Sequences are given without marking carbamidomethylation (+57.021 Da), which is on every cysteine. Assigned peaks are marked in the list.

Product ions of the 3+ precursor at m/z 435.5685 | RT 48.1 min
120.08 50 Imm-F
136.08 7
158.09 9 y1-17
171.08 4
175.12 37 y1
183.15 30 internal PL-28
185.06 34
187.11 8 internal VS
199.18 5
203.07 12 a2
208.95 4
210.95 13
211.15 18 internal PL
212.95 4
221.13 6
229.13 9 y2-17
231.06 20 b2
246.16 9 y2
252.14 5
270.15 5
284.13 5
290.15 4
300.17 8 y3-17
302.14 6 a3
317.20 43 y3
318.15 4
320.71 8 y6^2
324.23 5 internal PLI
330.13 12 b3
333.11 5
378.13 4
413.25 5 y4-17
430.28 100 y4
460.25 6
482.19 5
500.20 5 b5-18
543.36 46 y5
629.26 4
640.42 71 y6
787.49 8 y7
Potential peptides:
* DDVSTFPLIAAR [99%]
PTMs: none
Calculated mass: 1303.6772 Da
Bond coverage: 9 of 11
Species: Homo sapiens

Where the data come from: The specimen is from Homo sapiens. The digesting enzyme was trypsin. Spectra were acquired by HCD fragmentation.